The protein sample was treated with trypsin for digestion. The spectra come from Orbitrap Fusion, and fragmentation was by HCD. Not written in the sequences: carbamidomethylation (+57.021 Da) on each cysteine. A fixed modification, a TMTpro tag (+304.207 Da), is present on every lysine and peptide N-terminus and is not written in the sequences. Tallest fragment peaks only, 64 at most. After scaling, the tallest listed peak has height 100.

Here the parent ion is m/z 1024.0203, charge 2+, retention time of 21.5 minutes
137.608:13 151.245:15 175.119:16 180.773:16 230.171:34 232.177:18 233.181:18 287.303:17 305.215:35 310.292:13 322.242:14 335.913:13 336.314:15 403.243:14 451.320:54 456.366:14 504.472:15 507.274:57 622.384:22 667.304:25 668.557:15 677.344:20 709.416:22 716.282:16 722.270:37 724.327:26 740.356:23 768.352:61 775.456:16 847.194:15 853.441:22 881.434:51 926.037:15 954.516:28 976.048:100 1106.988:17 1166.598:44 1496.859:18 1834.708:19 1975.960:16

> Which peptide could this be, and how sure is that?
#1 SDCTLPDSASSGNK (99%)

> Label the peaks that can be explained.
305.215 is intact tag; 451.320 is y1; 507.274 is b2; 622.384 is y3; 667.304 is b3; 709.416 is y4; 740.356 is a4; 768.352 is b4; 853.441 is a5; 881.434 is b5; 954.516 is y7; 1166.598 is y9

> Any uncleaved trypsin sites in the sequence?
There are none.